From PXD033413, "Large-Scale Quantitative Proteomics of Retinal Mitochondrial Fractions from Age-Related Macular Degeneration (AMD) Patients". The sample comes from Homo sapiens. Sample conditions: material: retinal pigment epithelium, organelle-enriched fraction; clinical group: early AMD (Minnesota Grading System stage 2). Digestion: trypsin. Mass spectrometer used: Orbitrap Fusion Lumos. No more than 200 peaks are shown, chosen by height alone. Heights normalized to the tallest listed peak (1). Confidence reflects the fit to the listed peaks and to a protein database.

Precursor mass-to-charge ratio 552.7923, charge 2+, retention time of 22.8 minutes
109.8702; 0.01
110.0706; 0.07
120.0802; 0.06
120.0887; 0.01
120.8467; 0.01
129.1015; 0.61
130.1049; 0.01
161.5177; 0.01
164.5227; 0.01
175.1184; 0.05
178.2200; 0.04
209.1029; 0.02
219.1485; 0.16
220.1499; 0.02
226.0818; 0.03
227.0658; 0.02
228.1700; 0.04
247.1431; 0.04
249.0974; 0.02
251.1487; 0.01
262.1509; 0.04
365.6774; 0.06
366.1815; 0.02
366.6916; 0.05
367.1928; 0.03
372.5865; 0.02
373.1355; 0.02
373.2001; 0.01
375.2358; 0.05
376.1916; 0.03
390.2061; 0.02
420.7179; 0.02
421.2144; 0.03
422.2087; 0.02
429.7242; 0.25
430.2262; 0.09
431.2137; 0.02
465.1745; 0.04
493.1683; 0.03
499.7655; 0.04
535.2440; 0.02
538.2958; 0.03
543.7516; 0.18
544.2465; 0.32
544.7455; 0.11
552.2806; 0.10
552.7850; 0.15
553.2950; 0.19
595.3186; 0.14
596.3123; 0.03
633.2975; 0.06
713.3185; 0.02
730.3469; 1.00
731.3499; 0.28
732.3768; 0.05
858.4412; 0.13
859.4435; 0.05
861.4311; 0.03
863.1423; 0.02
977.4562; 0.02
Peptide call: FVKPGAENSR [0.99]
Molecular formula: C48H77N15O15
Matched intensity: 49%
Cleavages seen: 6 of 9
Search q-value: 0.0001
Protein match: Sterol carrier protein 2 (SCP2, P22307)
Position in protein: 24-33
Measured neutral mass: 1103.570 Da
Order not shown by the fragments: F1-V2, G5-E7
Annotation:
- immonium F, 120.0802
- y_1, 175.1184
- a_2, 219.1485
- a_2+i, 220.1499
- int. VK, 228.1700
- b_2, 247.1431
- y_2, 262.1509
- y_7^2, 365.6774
- y_7^2+i, 366.1815
- b_3, 375.2358
- y_3, 376.1916
- y_8-18^2, 420.7179
- y_8-17^2, 421.2144
- y_8^2, 429.7242
- y_8^2+i, 430.2262
- y_6, 633.2975
- y_7-17, 713.3185
- y_7, 730.3469
- y_7+i, 731.3499
- y_8, 858.4412
- y_8+i, 859.4435